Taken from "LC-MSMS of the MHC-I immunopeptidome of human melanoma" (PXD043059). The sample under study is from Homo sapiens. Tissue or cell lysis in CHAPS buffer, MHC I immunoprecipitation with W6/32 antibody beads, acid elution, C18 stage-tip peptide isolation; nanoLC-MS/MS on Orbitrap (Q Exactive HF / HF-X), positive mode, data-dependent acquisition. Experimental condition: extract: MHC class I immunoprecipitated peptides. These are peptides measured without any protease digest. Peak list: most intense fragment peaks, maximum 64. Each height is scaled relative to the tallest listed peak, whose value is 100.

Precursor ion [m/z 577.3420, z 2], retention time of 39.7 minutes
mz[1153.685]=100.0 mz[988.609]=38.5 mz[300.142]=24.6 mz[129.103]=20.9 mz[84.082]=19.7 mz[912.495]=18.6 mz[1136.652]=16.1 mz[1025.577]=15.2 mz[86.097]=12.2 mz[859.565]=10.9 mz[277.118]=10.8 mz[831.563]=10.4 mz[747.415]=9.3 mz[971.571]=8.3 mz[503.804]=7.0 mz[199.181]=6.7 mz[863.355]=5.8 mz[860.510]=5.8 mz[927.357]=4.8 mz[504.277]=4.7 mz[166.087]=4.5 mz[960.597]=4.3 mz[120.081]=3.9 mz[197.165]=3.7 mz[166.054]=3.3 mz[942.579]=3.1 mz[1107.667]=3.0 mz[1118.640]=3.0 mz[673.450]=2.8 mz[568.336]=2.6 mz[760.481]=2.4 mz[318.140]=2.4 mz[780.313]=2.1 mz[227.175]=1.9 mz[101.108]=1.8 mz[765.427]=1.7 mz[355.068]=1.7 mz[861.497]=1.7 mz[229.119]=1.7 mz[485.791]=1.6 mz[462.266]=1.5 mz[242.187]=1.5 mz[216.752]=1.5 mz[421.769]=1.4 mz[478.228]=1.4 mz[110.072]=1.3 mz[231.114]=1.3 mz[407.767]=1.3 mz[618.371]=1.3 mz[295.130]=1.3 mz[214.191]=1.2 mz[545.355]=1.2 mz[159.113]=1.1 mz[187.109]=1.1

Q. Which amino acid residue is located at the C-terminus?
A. That is phenylalanine (F).

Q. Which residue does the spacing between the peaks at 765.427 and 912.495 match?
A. The gap comes to 147.068. The residue that fits is phenylalanine (F), residue mass 147.068.

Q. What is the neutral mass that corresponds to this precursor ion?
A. The neutral mass is 1152.669 Da, from (m/z − 1.00728) × 2.

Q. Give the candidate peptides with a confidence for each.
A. KIFRKSVEF - almost certain

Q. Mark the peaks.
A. imm. K-NH3 = 84.082, imm. L/I = 86.097, a1 = 101.108, imm. F = 120.081, y1 = 166.087, a2 = 214.191, b2 = 242.187, y2-H2O = 277.118, y2 = 295.130, b7-NH3++ = 421.769, b8-H2O++ = 485.791, b4 = 545.355, precursor-H2O++ = 568.336, b5 = 673.450, y6-H2O = 747.415, b6 = 760.481, y6 = 765.427, a7 = 831.563, b7 = 859.565, y7 = 912.495, a8 = 960.597, b8-NH3 = 971.571, b8 = 988.609, y8 = 1025.577

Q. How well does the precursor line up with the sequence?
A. The deviation from the calculated m/z of 577.3400 is +3.4 ppm.